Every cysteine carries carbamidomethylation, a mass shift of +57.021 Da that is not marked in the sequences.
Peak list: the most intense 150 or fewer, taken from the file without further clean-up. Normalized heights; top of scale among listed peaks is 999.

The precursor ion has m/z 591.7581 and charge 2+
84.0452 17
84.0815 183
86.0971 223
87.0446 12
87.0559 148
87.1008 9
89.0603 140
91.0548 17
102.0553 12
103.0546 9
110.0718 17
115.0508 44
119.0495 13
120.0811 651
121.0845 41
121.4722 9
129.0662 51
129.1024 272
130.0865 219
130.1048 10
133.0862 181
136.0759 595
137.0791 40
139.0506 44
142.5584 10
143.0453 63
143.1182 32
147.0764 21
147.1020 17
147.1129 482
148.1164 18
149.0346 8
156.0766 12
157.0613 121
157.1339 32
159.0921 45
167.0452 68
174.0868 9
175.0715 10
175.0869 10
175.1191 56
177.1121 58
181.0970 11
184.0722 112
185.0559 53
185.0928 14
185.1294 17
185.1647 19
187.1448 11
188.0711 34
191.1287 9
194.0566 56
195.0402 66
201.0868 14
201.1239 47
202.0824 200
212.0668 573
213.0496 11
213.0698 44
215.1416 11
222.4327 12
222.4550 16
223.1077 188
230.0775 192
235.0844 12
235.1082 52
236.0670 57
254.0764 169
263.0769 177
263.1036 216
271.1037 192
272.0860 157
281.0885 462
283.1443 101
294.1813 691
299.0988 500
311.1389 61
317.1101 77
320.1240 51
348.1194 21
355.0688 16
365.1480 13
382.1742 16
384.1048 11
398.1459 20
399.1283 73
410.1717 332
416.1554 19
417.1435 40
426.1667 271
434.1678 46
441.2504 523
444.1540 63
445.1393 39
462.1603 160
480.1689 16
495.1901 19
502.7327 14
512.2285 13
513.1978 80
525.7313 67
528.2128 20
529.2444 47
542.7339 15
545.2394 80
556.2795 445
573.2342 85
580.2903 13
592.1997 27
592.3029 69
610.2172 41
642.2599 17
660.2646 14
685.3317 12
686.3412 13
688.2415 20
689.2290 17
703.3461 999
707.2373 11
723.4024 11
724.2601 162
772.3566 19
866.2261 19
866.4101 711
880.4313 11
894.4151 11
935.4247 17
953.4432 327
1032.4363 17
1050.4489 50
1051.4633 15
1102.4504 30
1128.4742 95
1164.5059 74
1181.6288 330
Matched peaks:
147.1129: y1
294.1813: y2
441.2504: y3
556.2795: y4
703.3461: y5
866.4101: y6
953.4432: y7
143.0453: b1
230.0775: b2
317.1101: b3
480.1689: b4
129.1024: y1-H2O
130.0865: y1-NH3
685.3317: y5-H2O
935.4247: y7-H2O
512.2285: y8-NH3^2+
212.0668: b2-H2O
213.0496: b2-NH3
299.0988: b3-H2O
462.1603: b4-H2O
610.2172: b5-NH3
724.2601: b6-H2O
115.0508: a1
202.0824: a2
147.0764: internal SS-CO
157.0613: internal SS-H2O
175.0715: internal SS
235.1082: internal FD-CO
263.1036: internal FD
283.1443: internal YF-CO
311.1389: internal YF
410.1717: internal FDF
426.1667: internal YFD
513.1978: internal SYFD
573.2342: internal YFDF
84.0815: imm. K-NH3
87.0559: imm. N
120.0811: imm. F
136.0759: imm. Y
121.0845: imm. F isotope
130.1048: y1-H2O isotope
137.0791: imm. Y isotope
148.1164: y1 isotope
213.0698: b2-H2O isotope
Potential peptides:
  [Formyl]-NSSYFDFFK	good
Monoisotopic mass: 1181.5029 Da
Backbone bonds with an ion: 8 of 8
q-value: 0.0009
Measured neutral mass: 1181.502 Da

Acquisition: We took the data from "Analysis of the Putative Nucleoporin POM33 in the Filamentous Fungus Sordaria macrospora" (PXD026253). The sample originates from Sordaria macrospora. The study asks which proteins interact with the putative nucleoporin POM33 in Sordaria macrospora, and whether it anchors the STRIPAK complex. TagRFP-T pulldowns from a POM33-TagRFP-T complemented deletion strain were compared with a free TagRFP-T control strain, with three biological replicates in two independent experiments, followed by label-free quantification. Sample conditions: material: mycelium; medium: biomalt maize medium (BMM), liquid; time: 3 days growth; extract: anti-TagRFP-T pulldown, in-gel tryptic digest. Digested with trypsin. Data acquired on Q Exactive HF. Peaks come from MaxQuant's processed lists, in which most multiply charged fragments are given as 1+.